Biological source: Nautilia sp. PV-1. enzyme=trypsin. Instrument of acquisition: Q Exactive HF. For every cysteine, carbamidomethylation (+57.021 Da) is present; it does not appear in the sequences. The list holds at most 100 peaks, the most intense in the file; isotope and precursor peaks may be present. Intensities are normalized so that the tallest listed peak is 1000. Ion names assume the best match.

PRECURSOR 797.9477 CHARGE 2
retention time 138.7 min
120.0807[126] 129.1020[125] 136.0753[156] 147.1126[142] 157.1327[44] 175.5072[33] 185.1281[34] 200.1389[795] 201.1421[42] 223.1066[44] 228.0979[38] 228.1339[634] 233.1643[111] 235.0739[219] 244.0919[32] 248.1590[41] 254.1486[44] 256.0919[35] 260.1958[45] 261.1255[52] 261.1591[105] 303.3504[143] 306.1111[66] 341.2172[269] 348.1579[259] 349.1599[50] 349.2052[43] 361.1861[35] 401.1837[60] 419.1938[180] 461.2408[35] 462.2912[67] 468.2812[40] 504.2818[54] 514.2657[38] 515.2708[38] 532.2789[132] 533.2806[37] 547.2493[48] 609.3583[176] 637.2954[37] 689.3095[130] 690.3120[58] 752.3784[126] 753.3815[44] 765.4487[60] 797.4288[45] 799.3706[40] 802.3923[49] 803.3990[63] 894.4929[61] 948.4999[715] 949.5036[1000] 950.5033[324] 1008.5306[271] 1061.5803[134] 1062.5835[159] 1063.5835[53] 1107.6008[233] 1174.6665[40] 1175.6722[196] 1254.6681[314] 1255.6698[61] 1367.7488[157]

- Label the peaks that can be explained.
  m/z 120.0807: imm F
m/z 129.1020: y(1)-H2O
m/z 147.1126: y(1)
m/z 200.1389: a(2)
m/z 201.1421: a(2) 13C
m/z 228.1339: b(2)
m/z 233.1643: internal IF-CO
m/z 244.0919: internal NE
m/z 248.1590: y(2)
m/z 261.1591: internal IF
m/z 341.2172: b(3)
m/z 349.2052: y(3)
m/z 361.1861: internal FVN
m/z 462.2912: y(4)
m/z 609.3583: y(5)
m/z 765.4487: y(7)
m/z 894.4929: y(8)
m/z 1008.5306: y(9)
m/z 1107.6008: y(10)
m/z 1254.6681: y(11)
m/z 1255.6698: y(11) 13C
m/z 1367.7488: y(12)

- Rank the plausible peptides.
  1. NIIFVNEGVFLTTK: 99%